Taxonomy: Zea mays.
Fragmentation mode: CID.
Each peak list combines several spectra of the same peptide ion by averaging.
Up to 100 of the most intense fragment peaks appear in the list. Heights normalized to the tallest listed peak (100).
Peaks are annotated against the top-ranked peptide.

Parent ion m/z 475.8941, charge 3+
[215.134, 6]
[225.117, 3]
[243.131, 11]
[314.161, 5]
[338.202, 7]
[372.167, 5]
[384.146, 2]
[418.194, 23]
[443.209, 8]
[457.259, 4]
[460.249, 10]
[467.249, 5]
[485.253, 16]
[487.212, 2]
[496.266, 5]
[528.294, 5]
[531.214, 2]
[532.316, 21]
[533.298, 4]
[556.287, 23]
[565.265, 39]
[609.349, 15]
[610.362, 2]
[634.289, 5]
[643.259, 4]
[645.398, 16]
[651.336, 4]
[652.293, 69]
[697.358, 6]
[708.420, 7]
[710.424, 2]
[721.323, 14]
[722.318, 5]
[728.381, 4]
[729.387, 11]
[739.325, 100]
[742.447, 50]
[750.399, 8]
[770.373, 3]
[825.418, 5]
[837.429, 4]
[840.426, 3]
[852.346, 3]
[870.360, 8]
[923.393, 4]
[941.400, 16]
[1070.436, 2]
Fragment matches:
739.325  y6
652.293  y5
565.265  y4
556.287  b5
418.194  y3
485.253  b4
941.400  y8
721.323  y6-H2O
243.131  b2
870.360  y7
338.202  b3-H2O
215.134  a2
467.249  b4-H2O
722.318  y6-H2O iso1
528.294  a5
634.289  y5-H2O
314.161  internal-IEA
923.393  y8-H2O
457.259  a4
225.117  b2-H2O
852.346  y7-H2O
1070.436  y9
Suggested sequence: EIIEAMSSFNER
ID confidence: 0.99
Modifications: none
Elemental formula: C60H96N16O22S
Calculated mass: 1424.6606 Da
Intensity explained: 65%
Cleavages seen: 8 of 11
Protein: NADP-dependent malic enzyme, chloroplastic (MOD1, P16243)
Protein positions: 473-484
Organism: Zea mays
Order not shown by the fragments: E1-I2, N10-R12